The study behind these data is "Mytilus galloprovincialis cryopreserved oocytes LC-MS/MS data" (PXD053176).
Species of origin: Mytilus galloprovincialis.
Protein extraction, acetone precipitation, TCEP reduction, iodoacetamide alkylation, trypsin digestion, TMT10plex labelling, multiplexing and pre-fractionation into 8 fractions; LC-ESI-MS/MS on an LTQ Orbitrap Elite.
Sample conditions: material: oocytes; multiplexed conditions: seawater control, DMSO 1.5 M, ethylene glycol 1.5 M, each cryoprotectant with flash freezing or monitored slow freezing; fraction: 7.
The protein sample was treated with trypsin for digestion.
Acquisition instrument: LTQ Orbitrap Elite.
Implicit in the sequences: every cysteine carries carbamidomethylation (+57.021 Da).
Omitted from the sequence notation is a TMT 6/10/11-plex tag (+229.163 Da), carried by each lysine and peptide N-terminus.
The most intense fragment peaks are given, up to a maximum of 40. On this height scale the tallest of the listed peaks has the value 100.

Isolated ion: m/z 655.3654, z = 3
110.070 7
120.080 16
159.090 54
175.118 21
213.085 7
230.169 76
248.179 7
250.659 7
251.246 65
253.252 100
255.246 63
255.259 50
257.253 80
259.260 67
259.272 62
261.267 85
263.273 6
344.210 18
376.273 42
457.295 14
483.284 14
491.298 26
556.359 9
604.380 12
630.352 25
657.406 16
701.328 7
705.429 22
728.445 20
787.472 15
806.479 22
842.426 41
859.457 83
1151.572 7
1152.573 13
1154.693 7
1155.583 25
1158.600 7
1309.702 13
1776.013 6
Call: NRFPDIWTTIDK
Confidence in the match: 99%
Modified residues: only the fixed ones; Matched intensity: 38%; Backbone bonds with an ion: 8 of 11; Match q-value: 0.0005; Precursor neutral mass: 1963.074 Da
Peak labels:
  120.080 immonium F
  159.090 immonium W
  230.169 tag ion
  250.659 b2++
  344.210 b1+
  376.273 y1+
  483.284 b2-NH3+
  491.298 y2+
  604.380 y3+
  630.352 b3-NH3+
  705.429 y4+
  806.479 y5+
  842.426 b5-NH3+
  859.457 b5+
  1158.600 b7+